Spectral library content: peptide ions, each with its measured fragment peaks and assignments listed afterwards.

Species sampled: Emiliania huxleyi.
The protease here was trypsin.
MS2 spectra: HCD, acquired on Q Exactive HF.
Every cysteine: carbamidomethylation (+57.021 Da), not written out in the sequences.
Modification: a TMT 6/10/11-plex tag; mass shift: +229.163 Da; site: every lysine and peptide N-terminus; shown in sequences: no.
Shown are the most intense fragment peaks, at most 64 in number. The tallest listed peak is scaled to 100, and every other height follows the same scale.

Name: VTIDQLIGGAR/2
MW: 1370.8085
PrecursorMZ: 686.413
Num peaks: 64
101.07 3 immonium Q
110.07 4
112.09 3 immonium R-NH3
115.09 4
116.07 3
120.08 9
136.08 9
141.07 3
158.09 10 y1-NH3
169.10 3
173.15 5
175.12 20 y1
176.16 4
186.15 9
187.14 4
188.16 9
197.13 3
215.11 2
228.13 3 int IGG
229.13 2 y2-NH3
229.15 4
229.17 4
230.17 100 tag ion
242.15 2 int QL
244.09 5 int DQ
246.16 2 y2
248.18 6
259.20 2
286.15 3 y3-NH3
287.19 8
301.24 23 a1
315.26 2
329.24 20 b1
343.17 7 y4-NH3
343.25 5
357.18 4 int IDQ
358.27 2
360.20 6 y4
376.28 13
386.26 7
402.29 2 a2
406.27 2
412.28 3 b2-H2O
430.29 14 b2
434.26 3
456.26 4 y5-NH3
473.28 3 y5
489.36 5
490.32 2
515.38 2 a3
543.37 5 b3
618.38 2
658.40 23 b4
675.42 4
696.42 6
697.40 6 y7-NH3
714.43 30 y7
786.46 17 b5
871.54 2 a6
899.54 8 b6
942.53 2 y9
1043.58 9 y10
1214.69 7
1217.70 6
Conf.: 99%